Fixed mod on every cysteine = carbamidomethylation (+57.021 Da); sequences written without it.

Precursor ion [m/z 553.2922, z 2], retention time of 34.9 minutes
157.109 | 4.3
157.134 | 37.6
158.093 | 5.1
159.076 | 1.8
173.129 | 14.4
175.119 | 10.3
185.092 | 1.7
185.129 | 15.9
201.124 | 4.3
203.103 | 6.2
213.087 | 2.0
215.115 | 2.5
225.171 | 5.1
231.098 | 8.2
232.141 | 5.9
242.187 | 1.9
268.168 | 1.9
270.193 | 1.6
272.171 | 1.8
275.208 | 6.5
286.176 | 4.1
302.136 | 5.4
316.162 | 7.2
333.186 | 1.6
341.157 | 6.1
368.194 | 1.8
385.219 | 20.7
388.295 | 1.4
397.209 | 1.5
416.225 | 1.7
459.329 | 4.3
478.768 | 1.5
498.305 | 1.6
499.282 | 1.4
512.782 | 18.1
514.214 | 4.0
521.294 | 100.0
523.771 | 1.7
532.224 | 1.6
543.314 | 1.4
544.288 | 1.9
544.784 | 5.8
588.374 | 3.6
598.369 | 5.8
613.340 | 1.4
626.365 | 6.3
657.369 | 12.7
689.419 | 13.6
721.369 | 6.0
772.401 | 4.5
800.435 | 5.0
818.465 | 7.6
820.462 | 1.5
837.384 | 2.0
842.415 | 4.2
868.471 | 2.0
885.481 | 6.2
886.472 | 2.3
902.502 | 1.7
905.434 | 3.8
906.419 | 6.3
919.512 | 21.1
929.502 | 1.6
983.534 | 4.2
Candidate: RLDLQM[Oxidation]TGR, 99%
Elemental formula: C44H80N16O15S
Theoretical neutral mass: 1104.5710 Da
Explained intensity: 47%
Measured neutral mass: 1104.570 Da
Residues the ladder does not order: R1-L2
Annotation: [(175.12, "y1"), (232.14, "y2"), (333.19, "y3"), (721.37, "y6"), (270.19, "b2"), (385.22, "b3"), (498.31, "b4"), (626.37, "b5"), (157.11, "y1-H2O"), (158.09, "y1-NH3"), (215.12, "y2-NH3"), (316.16, "y3-NH3"), (416.23, "y4-CH4SO"), (657.37, "y6-CH4SO"), (772.40, "y7-CH4SO"), (885.48, "y8-CH4SO"), (368.19, "b3-NH3"), (598.37, "a5"), (521.29, "prec-CH4SO++"), (544.29, "prec-H2O++"), (544.78, "prec-NH3++")]

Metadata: Enzymatic digestion was performed using trypsin. Mass spectrometer: Q Exactive.